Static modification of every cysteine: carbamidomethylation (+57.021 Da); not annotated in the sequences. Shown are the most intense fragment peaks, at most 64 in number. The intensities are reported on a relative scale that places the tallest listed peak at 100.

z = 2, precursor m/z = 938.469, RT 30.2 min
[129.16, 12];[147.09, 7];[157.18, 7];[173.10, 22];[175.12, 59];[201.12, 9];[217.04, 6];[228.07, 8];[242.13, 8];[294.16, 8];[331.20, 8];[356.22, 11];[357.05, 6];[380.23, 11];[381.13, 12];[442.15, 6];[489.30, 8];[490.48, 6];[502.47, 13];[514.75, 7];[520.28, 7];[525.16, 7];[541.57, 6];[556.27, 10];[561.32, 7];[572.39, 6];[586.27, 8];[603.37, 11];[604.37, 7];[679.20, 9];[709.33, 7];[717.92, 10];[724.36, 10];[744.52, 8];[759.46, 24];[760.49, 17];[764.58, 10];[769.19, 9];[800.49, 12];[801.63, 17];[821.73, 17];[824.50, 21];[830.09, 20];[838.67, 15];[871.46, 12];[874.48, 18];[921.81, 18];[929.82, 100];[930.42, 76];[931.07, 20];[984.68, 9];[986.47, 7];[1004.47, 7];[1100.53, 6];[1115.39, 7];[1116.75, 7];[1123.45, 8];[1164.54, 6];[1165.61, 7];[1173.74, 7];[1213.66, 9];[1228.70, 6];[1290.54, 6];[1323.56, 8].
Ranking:
1) SLQGSSAIEEDRNKWR (0.90)
PTMs: none
Chemical formula: C78H126N26O28
Calculated mass: 1874.9235 Da
Bond coverage: 7 of 15
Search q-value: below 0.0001
Protein's organism: Mycolicibacterium smegmatis
Neutral mass: 1874.923 Da
Peak identities:
[129.16, 12] unassigned;[147.09, 7] unassigned;[157.18, 7] y1-H2O;[173.10, 22] a2;[175.12, 59] y1;[201.12, 9] b2;[217.04, 6] unassigned;[228.07, 8] unassigned;[242.13, 8] unassigned;[294.16, 8] unassigned;[331.20, 8] unassigned;[356.22, 11] unassigned;[357.05, 6] unassigned;[380.23, 11] unassigned;[381.13, 12] unassigned;[442.15, 6] unassigned;[489.30, 8] y3;[490.48, 6] unassigned;[502.47, 13] unassigned;[514.75, 7] unassigned;[520.28, 7] unassigned;[525.16, 7] unassigned;[541.57, 6] unassigned;[556.27, 10] unassigned;[561.32, 7] unassigned;[572.39, 6] unassigned;[586.27, 8] y4-NH3;[603.37, 11] y4;[604.37, 7] unassigned;[679.20, 9] unassigned;[709.33, 7] unassigned;[717.92, 10] unassigned;[724.36, 10] unassigned;[744.52, 8] b8;[759.46, 24] y5;[760.49, 17] unassigned;[764.58, 10] unassigned;[769.19, 9] unassigned;[800.49, 12] unassigned;[801.63, 17] unassigned;[821.73, 17] unassigned;[824.50, 21] unassigned;[830.09, 20] unassigned;[838.67, 15] y14(2+);[871.46, 12] unassigned;[874.48, 18] y6;[921.81, 18] unassigned;[929.82, 100] p-H2O(2+);[930.42, 76] p-NH3(2+);[931.07, 20] unassigned;[984.68, 9] unassigned;[986.47, 7] y7-NH3;[1004.47, 7] unassigned;[1100.53, 6] b11-NH3;[1115.39, 7] y8-NH3;[1116.75, 7] unassigned;[1123.45, 8] unassigned;[1164.54, 6] unassigned;[1165.61, 7] unassigned;[1173.74, 7] unassigned;[1213.66, 9] unassigned;[1228.70, 6] y9-NH3;[1290.54, 6] unassigned;[1323.56, 8] unassigned.

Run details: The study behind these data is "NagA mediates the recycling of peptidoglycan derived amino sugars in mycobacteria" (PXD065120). Sample origin: Mycolicibacterium smegmatis. Experimental condition: material: whole cells; medium: Middlebrook 7H9; time: mid-exponential phase (OD600 0.8); genotype: nagA deletion mutant. Proteins were cut into peptides with trypsin. The mass spectrometer used for acquisition was Orbitrap Fusion. Expect fragment mass errors of up to 0.5 m/z.